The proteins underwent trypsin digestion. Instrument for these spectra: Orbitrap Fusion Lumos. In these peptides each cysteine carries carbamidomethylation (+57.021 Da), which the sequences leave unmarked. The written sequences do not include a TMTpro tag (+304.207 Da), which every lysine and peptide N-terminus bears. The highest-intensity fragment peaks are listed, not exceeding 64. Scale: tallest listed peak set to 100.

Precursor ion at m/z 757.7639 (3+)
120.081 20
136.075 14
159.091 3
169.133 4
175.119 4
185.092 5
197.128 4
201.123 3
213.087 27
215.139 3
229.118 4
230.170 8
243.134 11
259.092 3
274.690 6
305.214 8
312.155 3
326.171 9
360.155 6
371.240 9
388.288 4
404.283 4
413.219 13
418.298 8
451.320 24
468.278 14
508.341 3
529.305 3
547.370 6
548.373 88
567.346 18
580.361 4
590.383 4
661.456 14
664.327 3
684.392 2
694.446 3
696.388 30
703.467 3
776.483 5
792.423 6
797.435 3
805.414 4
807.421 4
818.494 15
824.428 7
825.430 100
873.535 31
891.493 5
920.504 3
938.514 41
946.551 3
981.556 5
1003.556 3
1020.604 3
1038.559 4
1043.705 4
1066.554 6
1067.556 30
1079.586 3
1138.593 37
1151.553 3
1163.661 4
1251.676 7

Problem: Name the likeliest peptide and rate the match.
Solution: YVEELEALFPDLPK
Assignment confidence: firm, 99%
Not ruled out: none

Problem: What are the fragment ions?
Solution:
mz,ion
451.320,y1
548.373,y2
274.690,y2^2+
661.456,y3
776.483,y4
873.535,y5
1020.604,y6
468.278,b1
567.346,b2
696.388,b3
825.430,b4
938.514,b5
1067.556,b6
1138.593,b7
1251.676,b8
807.421,b4-H2O
920.504,b5-H2O
797.435,a4
185.092,PD-CO internal
201.123,VE-CO internal
213.087,PD internal
215.139,EL-CO internal
229.118,VE internal
243.134,EL internal
259.092,EE internal
326.171,PDL internal
360.155,FPD internal
120.081,Imm-F
136.075,Imm-Y
305.214,tag ion

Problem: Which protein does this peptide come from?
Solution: Exopolyphosphatase PRUNE1 (Prune1, Q8BIW1), residues 197 to 210.